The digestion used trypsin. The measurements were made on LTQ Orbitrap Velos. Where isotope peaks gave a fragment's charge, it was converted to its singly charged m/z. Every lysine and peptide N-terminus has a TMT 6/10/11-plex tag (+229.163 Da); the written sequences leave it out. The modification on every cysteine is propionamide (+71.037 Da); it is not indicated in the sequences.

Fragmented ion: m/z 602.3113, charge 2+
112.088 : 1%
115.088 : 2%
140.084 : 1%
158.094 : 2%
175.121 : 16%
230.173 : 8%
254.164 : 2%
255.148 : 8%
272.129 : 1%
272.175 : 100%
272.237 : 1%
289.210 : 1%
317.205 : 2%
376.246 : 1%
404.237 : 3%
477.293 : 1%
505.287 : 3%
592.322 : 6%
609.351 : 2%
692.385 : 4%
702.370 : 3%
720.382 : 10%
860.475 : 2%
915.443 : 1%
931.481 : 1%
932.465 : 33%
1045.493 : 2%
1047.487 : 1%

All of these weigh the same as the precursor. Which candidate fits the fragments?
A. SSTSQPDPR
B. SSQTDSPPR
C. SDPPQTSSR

Answer: A
Match counts for b and y ions: 8 for A, 5 for B and 2 for C.

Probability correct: 99%
Peak assignments: {"272.175": "y2", "932.465": "b7", "175.121": "y1", "720.382": "b5", "255.148": "y2-NH3", "230.173": "intact tag", "592.322": "b4", "692.385": "a5", "404.237": "b2", "505.287": "b3", "702.370": "b5-H2O", "317.205": "b1", "254.164": "y2-H2O", "158.094": "y1-NH3", "112.088": "immonium R-NH3", "376.246": "a2", "289.210": "a1", "477.293": "a3", "915.443": "b7-NH3"}